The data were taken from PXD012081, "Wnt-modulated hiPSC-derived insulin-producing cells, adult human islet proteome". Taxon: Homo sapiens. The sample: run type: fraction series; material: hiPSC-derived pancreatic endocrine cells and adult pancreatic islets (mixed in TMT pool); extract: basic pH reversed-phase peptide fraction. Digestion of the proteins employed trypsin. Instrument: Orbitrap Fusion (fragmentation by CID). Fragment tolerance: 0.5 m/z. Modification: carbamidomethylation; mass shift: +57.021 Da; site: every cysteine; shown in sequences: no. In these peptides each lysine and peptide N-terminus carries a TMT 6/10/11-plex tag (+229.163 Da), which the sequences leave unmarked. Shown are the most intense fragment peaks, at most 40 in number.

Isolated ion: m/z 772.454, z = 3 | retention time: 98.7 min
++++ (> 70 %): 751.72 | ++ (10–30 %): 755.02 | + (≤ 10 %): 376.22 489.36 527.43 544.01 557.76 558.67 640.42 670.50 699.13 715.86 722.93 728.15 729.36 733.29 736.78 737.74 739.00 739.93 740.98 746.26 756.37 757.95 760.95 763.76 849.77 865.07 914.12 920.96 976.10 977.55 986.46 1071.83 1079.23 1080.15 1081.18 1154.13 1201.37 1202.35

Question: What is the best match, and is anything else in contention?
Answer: DIEGKLPQTEQELK
Estimated confidence: almost certain, 99%

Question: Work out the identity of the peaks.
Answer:
| m/z | ion |
|---|---|
| 376.22 | y1 |
| 670.50 | b8^2+ |
| 729.36 | y4-NH3 |
| 746.26 | y4 |
| 865.07 | y11^2+ |
| 914.12 | b12^2+ |
| 1201.37 | y8 |
| 1202.35 | y8 M+1 |

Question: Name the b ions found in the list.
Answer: b8 and b12.

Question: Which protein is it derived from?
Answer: Structural maintenance of chromosomes protein 4 (SMC4, Q9NTJ3), residues 543 to 556.

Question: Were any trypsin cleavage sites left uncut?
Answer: Yes: after K5 (1 in all).

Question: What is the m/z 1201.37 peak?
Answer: m/z 1201.37: y8, the last 8 residues (PQTEQELK), charge 1+.